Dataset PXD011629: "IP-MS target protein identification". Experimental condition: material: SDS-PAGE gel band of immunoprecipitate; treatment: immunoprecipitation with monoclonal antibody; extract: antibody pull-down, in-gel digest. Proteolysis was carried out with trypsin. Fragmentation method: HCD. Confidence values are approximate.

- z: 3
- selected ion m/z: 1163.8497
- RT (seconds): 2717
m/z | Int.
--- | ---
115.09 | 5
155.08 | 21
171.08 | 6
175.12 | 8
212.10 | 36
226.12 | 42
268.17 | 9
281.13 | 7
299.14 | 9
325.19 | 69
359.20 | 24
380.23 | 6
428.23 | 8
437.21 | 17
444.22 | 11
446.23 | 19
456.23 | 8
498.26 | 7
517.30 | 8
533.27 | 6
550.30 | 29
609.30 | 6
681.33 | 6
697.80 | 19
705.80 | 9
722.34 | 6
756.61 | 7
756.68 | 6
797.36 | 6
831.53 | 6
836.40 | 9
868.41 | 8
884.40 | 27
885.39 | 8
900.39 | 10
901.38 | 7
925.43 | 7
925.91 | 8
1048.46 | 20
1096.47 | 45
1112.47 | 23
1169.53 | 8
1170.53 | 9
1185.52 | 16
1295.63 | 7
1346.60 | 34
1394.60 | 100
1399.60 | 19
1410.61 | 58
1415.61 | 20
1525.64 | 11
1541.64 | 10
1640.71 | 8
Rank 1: TEPGIGPEGNM[+15.9949]STGAPQPNLMPSNPDSGMYSPSR 0.85; alternatively TEPGIGPEGNMSTGAPQPNLM[+15.9949]PSNPDSGMYSPSR 0.05
Same sequence; the site is what is uncertain.
Chemical formula: C144H225N41O54S3 | Error: -0.3 ppm | Matched intensity: 68% | Protein match: AT-rich interactive domain-containing protein 1A (ARID1A, O14497) | Location: 1290-1323 | Precursor neutral mass: 3488.527 Da
Marked peaks for the leading candidate:
* 175.12 = y1
* 359.20 = y3
* 446.23 = y4
* 609.30 = y5
* 797.36 = y7
* 884.40 = y8
* 1096.47 = y10
* 1394.60 = y13
* 697.80 = y13 2+
* 1525.64 = y14
* 925.43 = y17 2+
* 498.26 = b5
* 1415.61 = b15
* 1640.71 = b17
* 1410.61 = y27-H2O 2+
* 155.08 = PG internal
* 212.10 = PN internal
* 226.12 = PQ internal
* 268.17 = PGI internal
* 281.13 = PSN-H2O internal
* 299.14 = PSN internal
* 325.19 = PNL internal
* 437.21 = PQPN internal
* 456.23 = PNLM internal
* 550.30 = PQPNL internal